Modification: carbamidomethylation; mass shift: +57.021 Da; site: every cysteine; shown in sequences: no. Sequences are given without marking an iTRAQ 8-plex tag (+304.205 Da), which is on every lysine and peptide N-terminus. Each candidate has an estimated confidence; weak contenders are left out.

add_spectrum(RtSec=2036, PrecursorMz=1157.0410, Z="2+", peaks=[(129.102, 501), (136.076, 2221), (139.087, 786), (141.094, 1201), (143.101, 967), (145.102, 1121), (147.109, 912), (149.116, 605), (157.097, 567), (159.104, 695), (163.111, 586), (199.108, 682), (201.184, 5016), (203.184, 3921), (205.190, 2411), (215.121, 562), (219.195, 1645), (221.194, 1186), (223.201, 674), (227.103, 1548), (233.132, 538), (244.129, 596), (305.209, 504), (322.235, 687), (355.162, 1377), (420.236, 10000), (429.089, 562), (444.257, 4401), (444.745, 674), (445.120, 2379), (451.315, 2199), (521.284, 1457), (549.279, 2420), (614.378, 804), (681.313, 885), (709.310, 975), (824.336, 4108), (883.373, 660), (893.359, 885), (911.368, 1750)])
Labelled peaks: 136.076 -> immonium Y | 199.108 -> int(PE-CO) | 227.103 -> int(PE) | 305.209 -> intact tag | 355.162 -> int(PEQ) | 420.236 -> b1 | 451.315 -> y1 | 521.284 -> a2 | 549.279 -> b2 | 614.378 -> y2 | 681.313 -> a3 | 709.310 -> b3 | 824.336 -> b4 | 883.373 -> a5 | 893.359 -> b5-H2O | 911.368 -> b5
Interpretation: DECDSPEQTEGFYK
Confidence: confident
Not ruled out: none found
Mods: only the fixed ones
Chemical formula: C85[13C]14H149N23[15N]2O36S
Monoisotopic mass: 2312.0728 Da
Precursor mass error: -2.3 ppm
Intensity explained: 49%
Bonds covered: 7 of 13
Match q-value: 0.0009
Observed mass: 2312.067 Da
Order taken from the database: P6-F12

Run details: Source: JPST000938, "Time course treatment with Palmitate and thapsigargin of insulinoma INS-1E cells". The sample was obtained from Rattus rattus. Experimental condition: material: INS-1E insulinoma cells; strain: INS-1E. Digestion enzyme: trypsin. Instrument and fragmentation method: LTQ Orbitrap Velos, HCD.